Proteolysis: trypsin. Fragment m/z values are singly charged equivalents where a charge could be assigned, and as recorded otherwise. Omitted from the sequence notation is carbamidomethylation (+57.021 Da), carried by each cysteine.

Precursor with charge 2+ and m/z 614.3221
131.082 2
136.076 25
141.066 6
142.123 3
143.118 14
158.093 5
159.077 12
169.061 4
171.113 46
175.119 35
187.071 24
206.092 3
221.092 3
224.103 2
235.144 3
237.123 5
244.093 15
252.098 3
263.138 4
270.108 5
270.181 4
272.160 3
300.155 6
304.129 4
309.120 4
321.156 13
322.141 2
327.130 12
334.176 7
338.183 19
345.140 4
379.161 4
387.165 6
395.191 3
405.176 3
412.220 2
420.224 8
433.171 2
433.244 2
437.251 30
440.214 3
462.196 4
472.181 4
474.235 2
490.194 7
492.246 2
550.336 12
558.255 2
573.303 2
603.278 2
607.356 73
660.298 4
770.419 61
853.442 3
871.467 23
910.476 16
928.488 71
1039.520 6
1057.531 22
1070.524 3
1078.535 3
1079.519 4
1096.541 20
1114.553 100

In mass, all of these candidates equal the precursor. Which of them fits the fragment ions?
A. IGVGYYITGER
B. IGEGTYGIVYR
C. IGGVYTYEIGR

Option B, IGEGTYGIVYR.

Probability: 0.99
Peak labels: int GT-CO 131.082; imm(Y) 136.076; int GT-H2O 141.066; a2 143.118; y1-NH3 158.093; int GT 159.077; int GE-H2O 169.061; b2 171.113; y1 175.119; int GE 187.071; int YG 221.092; int VY-CO 235.144; int GEG 244.093; int VY 263.138; int GIV 270.181; a3 272.160; b3 300.155; int GTY-H2O 304.129; y2-NH3 321.156; int GTY 322.141; int YGI 334.176; y2 338.183; int GEGT 345.140; int GTYG 379.161; y3-NH3 420.224; int YGIV 433.244; y3 437.251; b5-H2O 440.214; y4 550.336; b6-H2O 603.278; y5 607.356; b7-H2O 660.298; y6 770.419; y7 871.467; y8-H2O 910.476; y8 928.488; y9-H2O 1039.520; y9 1057.531; y10-H2O 1096.541; y10 1114.553